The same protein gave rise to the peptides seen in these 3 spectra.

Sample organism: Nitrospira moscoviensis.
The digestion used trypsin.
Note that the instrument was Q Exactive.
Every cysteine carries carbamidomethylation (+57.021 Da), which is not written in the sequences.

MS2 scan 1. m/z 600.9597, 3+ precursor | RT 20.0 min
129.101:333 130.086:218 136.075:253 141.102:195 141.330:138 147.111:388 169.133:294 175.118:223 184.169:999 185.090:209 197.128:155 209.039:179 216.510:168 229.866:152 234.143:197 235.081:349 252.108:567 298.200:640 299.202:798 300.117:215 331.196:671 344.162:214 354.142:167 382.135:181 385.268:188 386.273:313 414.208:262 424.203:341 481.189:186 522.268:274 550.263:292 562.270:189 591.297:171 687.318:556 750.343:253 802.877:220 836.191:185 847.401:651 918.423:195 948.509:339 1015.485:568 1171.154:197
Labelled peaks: 147.11: y1; 234.14: y2; 331.20: y3; 750.34: y7; 847.40: y8; 424.20: y8^2+; 918.42: y9; 1015.49: y10; 802.88: y15^2+; 197.13: b2; 129.10: y1-H2O; 130.09: y1-NH3; 169.13: a2; 300.12: internal-PSD; 550.26: internal-PSDLH; 687.32: internal-PSDLHH
Peptide matches:
1) VPSDLHHPAPCSTAPSK: very strong

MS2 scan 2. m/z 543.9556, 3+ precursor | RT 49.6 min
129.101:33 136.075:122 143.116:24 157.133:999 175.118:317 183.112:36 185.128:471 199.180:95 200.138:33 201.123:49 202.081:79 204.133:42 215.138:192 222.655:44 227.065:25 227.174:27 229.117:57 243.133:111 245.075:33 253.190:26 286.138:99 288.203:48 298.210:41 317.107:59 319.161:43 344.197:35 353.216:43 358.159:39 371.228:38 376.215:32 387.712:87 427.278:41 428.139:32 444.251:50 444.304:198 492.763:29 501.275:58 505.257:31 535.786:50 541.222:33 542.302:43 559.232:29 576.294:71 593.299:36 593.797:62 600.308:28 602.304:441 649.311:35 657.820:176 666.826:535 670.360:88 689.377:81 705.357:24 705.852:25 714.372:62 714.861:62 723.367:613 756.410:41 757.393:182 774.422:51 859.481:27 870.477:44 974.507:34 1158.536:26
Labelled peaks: 175.12: y1; 444.30: y3; 222.66: y3^2+; 344.20: y6^2+; 774.42: y7; 387.71: y7^2+; 444.25: y8^2+; 501.28: y9^2+; 602.30: y11^2+; 666.83: y12^2+; 723.37: y13^2+; 185.13: b2; 298.21: b3; 427.28: y3-NH3; 542.30: y4-NH3; 670.36: y6-NH3; 756.41: y7-H2O; 757.39: y7-NH3; 870.48: y8-NH3; 492.76: y9-NH3^2+; 535.79: y10-H2O^2+; 593.30: y11-H2O^2+; 593.80: y11-NH3^2+; 657.82: y12-H2O^2+; 714.86: y13-NH3^2+; 157.13: a2; 183.11: internal-LS-H2O; 199.18: internal-LL-CO; 201.12: internal-LS; 202.08: internal-SN; 215.14: internal-LE-CO; 227.07: internal-ED-H2O; 227.17: internal-LL; 229.12: internal-DL; 243.13: internal-LE; 245.08: internal-ED; 317.11: internal-DSN; 358.16: internal-LED
Peptide matches:
1) ALLEDSNLSGADLRR: very strong

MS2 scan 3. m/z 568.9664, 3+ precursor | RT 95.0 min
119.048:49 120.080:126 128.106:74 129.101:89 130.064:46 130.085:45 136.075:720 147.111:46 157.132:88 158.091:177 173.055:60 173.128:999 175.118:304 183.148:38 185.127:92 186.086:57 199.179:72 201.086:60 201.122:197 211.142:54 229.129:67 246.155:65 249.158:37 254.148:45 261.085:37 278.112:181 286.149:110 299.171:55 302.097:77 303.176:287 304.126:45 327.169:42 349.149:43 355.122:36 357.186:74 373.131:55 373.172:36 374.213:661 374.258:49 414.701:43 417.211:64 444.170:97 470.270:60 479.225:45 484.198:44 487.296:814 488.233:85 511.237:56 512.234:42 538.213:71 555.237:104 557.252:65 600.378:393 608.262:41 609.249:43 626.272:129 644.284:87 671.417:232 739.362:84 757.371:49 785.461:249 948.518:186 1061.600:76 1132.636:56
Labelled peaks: 175.12: y1; 246.16: y2; 303.18: y3; 374.21: y4; 487.30: y5; 600.38: y6; 671.42: y7; 785.46: y8; 948.52: y9; 1061.60: y10; 1132.64: y11; 201.12: b2; 373.17: b4; 644.28: b7; 757.37: b8; 158.09: y1-NH3; 229.13: y2-NH3; 286.15: y3-NH3; 357.19: y4-NH3; 470.27: y5-NH3; 484.20: b5-H2O; 555.24: b6-H2O; 626.27: b7-H2O; 739.36: b8-H2O; 173.13: a2; 157.13: internal-AL-CO; 173.06: internal-GD; 185.13: internal-AL; 186.09: internal-NA; 201.09: internal-EA; 278.11: internal-YN; 299.17: internal-NAL; 302.10: internal-GDE; 349.15: internal-YNA; 373.13: internal-GDEA; 136.08: imm. Y
Peptide matches:
1) SIGDEAALYNALLAGAR: very strong

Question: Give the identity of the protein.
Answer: Pentapeptide repeat protein (NITMOv2_3836, A0A0K2GGY8).

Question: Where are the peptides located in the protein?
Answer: ALLEDSNLSGADLRR (120-134), SIGDEAALYNALLAGAR (145-161), VPSDLHHPAPCSTAPSK (449-465).

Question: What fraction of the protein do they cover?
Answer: 10% (49 of 468 residues).